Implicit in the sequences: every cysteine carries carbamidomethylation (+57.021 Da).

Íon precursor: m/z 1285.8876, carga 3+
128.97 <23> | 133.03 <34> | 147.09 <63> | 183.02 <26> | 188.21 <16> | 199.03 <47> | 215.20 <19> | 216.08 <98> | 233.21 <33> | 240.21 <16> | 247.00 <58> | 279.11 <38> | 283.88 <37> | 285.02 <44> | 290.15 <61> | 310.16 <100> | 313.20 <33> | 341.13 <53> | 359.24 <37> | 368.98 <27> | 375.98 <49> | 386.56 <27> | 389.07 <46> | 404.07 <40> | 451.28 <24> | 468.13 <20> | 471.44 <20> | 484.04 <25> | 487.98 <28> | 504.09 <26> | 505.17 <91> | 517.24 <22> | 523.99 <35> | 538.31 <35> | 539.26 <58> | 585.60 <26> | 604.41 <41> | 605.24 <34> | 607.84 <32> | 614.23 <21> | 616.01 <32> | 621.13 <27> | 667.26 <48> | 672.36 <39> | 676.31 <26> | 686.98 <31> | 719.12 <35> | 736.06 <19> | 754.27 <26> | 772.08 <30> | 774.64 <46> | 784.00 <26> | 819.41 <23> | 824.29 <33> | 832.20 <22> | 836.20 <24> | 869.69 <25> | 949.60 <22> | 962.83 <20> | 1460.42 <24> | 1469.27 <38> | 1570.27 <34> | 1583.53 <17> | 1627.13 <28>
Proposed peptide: TNCEVDSLPESCFDSGLSTLRDPNEYDSEVEYK, high
Mods: only the fixed ones; Calculated mass: 3854.6411 Da; Precursor mass error: -0.0 ppm; Order taken from the database: T1-N2, S7-L8, P9-D27, V30-E31
Peak labels: y(1)+ (147.09), b(2)-NH3+ (199.03), b(2)+ (216.08), y(2)+ (310.16), b(3)+ (375.98), b(4)+ (505.17), y(4)+ (538.31), y(5)+ (667.26), y(17)+++ or y(11)++ (686.98), b(6)+ (719.12), y(6)+ (754.27), y(25)++ (1469.27), y(28)++ (1627.13)

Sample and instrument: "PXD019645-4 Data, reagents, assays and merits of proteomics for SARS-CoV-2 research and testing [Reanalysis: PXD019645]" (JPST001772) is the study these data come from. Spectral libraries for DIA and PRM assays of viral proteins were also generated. Proteins were cut into peptides with trypsin. The measurements were made on Orbitrap Fusion Lumos. Fragments were measured at unit resolution, so match them within 0.5 m/z.